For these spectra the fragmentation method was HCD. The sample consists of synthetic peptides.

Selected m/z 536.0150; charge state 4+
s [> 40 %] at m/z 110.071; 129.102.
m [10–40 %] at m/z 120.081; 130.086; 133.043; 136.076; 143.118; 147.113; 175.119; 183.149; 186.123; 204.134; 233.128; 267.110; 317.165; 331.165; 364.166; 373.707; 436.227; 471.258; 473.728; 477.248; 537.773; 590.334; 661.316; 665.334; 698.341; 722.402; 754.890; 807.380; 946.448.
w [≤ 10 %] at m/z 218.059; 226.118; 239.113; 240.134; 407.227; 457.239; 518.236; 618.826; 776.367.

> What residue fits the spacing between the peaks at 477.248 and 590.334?
A residue mass of 113.084, that of leucine or isoleucine (L/I), matches the observed gap of 113.086.

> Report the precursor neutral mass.
Computed: 2140.031 Da. Method: (m/z − 1.00728) × 4.

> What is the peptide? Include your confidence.
HERTHLGDKPYGC[+57.0215]LLC[+57.0215]GK
Estimated confidence: near certain, 99%
Lower-ranked matches: nothing close

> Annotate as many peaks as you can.
y1-H2O = 129.102 | imm(H) = 110.071 | y3 = 364.166 | y1 = 147.113 | b8^2 = 473.728 | imm(Y) = 136.076 | y1-NH3 = 130.086 | b9^2 = 537.773 | y4 = 477.248 | imm(C(cam)) = 133.043 | y7 = 807.380 | b5 = 661.316 | y2 = 204.134 | b5^2 = 331.165 | b8 = 946.448 | y5 = 590.334 | y2-H2O = 186.123 | b2 = 267.110 | internal GC[+57.0215] = 218.059 | a2 = 239.113 | b13^2 = 776.367

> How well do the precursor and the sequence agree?
The calculated m/z is 536.0149, so the error is +0.1 ppm.

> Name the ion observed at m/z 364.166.
m/z 364.166 is assigned as y3, that is, the last 3 residues (CGK), charge 1+.

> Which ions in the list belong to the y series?
y1, y2, y3, y4, y5 and y7.

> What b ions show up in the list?
b2, b5, b8, b9 and b13.